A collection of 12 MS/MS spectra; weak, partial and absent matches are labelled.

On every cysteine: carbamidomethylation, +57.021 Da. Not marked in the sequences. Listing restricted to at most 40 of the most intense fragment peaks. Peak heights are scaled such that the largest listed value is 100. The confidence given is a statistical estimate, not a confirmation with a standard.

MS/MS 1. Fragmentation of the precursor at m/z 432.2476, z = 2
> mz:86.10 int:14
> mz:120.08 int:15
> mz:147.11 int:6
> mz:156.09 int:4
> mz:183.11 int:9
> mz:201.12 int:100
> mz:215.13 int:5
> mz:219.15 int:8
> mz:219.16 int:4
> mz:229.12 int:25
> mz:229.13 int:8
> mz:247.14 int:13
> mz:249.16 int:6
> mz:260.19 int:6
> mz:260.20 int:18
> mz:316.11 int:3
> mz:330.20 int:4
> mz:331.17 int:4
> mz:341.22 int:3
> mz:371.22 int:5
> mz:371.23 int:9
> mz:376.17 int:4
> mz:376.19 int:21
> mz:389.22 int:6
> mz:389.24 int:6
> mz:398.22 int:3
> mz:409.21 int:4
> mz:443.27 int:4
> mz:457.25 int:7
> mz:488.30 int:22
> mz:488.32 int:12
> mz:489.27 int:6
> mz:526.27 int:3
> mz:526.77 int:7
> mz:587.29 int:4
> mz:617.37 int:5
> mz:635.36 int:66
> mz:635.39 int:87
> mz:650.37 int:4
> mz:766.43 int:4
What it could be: no peptide assigned

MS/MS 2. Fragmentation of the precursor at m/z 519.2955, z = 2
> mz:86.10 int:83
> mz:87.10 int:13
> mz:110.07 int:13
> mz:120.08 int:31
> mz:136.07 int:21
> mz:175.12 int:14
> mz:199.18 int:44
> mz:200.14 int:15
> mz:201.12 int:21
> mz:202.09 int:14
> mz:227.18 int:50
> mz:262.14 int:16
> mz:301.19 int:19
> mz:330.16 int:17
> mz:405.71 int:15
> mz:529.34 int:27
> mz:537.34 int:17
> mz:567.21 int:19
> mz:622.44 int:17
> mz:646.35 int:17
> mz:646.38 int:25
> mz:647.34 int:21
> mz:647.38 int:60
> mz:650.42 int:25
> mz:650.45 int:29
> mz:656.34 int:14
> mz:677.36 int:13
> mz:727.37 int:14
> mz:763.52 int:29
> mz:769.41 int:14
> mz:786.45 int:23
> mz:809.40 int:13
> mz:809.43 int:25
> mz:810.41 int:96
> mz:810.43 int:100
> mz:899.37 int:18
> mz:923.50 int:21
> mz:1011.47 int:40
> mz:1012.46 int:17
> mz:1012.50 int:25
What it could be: unidentified

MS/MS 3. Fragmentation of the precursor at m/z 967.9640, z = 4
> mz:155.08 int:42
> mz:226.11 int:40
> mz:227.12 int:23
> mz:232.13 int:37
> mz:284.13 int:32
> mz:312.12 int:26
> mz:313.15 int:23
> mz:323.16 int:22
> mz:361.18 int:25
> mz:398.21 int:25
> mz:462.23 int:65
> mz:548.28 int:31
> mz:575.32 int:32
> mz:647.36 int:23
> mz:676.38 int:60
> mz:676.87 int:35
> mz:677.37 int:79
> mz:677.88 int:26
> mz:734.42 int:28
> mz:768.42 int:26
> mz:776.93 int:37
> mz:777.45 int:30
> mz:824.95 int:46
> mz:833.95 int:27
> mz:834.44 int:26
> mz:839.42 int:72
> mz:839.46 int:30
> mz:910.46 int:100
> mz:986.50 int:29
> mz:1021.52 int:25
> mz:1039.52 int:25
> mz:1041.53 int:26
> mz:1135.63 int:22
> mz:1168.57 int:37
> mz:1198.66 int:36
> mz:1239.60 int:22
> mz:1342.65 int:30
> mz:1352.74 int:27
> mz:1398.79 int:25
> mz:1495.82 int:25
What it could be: unassigned

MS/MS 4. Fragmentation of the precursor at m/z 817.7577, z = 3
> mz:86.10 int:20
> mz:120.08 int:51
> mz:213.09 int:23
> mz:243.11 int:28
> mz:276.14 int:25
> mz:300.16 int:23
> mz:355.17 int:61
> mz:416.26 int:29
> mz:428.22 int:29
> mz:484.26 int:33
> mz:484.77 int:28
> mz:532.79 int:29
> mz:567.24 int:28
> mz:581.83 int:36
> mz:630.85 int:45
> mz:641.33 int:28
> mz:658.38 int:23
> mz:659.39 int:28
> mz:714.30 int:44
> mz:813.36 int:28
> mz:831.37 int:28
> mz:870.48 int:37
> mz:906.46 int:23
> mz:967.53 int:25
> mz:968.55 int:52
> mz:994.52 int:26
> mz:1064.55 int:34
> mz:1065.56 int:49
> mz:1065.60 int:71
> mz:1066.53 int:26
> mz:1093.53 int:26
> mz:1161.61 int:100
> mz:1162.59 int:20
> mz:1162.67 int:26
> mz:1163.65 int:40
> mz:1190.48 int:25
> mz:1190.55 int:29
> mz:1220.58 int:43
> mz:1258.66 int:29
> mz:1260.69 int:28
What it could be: unknown

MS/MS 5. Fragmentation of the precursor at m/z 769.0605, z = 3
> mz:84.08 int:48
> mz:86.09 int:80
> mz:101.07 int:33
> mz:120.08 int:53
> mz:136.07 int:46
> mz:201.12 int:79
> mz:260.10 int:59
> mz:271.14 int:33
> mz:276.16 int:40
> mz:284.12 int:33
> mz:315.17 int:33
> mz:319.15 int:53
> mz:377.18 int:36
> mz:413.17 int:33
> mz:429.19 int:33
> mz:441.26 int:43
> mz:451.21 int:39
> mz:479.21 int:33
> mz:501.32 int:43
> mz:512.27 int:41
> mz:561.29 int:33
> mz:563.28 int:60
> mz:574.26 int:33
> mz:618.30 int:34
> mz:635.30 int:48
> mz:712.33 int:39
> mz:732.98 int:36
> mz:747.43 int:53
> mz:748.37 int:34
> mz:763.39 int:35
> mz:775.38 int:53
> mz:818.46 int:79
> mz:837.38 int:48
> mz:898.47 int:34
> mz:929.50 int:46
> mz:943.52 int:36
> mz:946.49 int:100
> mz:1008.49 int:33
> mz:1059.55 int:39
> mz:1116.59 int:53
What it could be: not identified

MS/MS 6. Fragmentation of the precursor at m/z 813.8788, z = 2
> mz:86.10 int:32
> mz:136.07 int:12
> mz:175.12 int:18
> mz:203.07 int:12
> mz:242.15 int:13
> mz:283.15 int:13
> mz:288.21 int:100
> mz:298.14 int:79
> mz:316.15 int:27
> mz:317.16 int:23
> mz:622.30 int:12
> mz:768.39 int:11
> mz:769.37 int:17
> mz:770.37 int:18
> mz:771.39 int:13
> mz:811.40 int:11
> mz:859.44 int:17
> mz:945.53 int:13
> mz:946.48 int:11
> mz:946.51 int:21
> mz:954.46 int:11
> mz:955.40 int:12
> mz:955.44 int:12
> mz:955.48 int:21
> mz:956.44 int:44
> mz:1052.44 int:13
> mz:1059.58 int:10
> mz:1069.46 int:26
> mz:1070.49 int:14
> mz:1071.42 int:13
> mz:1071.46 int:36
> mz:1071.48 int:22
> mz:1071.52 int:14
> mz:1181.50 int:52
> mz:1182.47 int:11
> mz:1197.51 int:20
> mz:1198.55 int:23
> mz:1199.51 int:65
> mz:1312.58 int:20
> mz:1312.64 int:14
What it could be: none found

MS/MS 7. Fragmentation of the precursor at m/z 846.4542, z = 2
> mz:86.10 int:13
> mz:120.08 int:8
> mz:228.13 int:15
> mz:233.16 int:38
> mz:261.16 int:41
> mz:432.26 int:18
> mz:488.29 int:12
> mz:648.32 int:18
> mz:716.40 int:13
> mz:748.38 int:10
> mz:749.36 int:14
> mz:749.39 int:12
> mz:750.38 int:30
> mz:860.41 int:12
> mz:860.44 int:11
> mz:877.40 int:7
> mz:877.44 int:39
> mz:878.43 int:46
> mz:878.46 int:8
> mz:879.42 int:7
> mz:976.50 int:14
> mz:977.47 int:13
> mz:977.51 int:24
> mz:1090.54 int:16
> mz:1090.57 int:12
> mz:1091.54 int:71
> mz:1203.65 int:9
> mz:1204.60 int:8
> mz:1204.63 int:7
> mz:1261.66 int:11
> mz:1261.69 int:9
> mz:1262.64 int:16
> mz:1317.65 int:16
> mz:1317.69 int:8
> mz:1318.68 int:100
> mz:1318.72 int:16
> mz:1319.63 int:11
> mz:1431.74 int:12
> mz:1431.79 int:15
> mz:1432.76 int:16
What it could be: unidentified

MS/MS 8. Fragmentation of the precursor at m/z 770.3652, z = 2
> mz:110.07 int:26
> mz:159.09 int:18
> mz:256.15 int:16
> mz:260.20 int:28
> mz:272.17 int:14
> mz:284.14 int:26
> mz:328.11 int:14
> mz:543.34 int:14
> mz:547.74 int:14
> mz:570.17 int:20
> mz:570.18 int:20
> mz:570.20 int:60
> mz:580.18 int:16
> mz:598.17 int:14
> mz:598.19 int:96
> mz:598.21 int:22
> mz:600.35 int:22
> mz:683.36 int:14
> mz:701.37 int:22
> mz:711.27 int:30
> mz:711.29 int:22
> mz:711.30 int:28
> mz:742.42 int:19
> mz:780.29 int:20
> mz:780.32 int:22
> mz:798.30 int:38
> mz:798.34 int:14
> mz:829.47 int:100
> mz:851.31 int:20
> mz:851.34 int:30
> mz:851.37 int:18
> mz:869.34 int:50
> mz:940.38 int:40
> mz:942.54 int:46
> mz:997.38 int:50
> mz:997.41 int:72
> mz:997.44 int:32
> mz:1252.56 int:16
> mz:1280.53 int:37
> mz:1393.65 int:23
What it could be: unidentified

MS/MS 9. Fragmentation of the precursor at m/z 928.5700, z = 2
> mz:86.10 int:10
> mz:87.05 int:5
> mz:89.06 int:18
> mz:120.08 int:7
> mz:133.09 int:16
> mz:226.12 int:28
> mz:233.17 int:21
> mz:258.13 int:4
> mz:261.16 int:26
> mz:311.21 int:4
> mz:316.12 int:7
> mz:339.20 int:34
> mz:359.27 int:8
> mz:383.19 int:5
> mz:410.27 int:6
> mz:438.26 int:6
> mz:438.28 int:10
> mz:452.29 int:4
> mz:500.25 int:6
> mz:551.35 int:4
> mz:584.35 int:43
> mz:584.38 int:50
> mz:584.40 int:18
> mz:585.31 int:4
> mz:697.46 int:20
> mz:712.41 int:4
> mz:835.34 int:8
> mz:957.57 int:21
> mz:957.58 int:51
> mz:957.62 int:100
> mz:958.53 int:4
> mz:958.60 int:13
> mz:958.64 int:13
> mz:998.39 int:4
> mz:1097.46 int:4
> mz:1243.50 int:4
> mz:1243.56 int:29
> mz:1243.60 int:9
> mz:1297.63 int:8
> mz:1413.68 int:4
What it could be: no confident match

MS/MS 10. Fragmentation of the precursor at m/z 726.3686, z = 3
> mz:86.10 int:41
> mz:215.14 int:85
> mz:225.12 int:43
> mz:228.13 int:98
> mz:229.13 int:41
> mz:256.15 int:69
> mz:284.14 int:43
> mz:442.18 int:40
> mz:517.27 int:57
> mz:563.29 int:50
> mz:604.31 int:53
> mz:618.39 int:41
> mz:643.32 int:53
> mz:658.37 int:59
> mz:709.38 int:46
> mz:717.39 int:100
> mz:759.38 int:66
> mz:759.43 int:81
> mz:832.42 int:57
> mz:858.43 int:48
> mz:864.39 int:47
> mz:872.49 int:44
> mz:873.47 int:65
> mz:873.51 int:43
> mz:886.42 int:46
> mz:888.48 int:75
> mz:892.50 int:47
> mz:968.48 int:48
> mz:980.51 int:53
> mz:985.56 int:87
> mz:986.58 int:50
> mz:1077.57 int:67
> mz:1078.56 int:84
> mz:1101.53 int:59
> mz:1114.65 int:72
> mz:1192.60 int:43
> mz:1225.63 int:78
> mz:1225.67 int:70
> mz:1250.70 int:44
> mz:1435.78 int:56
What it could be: {"ELCGPWPSHQLLTNQLQR": "60%", "another sequence or form": "40%"}
Peak labels:
658.37  y5
872.49  y7 +LT
985.56  y8 +L
1250.70  y10 +HQ
709.38  y12-NH3++
225.12  b2-H2O
442.18  b4-H2O
215.14  a2
563.29  PSHQL internal
86.10  immonium L/I

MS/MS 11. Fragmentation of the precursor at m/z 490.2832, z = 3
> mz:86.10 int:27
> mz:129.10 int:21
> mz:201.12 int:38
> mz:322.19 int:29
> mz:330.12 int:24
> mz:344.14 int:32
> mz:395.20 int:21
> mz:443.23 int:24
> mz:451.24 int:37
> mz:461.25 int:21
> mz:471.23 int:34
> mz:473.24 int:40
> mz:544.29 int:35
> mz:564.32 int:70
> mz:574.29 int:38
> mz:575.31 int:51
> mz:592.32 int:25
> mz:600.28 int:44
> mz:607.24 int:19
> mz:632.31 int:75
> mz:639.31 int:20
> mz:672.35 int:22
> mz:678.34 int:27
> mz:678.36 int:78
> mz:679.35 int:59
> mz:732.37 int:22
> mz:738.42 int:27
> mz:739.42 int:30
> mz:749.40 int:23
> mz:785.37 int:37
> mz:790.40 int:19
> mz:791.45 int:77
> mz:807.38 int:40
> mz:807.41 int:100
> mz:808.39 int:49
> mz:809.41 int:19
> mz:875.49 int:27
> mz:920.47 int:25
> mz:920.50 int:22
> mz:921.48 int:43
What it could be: unassigned

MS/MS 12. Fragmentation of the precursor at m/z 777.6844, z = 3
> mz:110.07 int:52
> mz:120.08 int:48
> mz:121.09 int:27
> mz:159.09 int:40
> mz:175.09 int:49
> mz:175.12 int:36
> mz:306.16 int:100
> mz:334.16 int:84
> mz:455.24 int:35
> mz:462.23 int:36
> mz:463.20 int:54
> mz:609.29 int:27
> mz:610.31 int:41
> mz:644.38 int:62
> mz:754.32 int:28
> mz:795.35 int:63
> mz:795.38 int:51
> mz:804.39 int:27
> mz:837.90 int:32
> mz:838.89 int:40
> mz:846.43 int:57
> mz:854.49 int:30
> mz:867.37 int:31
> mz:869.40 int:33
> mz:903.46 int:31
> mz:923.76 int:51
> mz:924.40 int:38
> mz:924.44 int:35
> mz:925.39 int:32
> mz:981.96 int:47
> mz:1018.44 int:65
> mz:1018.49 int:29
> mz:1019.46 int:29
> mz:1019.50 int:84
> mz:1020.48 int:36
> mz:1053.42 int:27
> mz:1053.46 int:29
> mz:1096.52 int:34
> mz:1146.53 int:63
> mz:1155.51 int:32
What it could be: no peptide assigned

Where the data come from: Biological source: Homo sapiens. Enzyme used for proteolysis: trypsin. The mass spectrometer was TripleTOF 5600.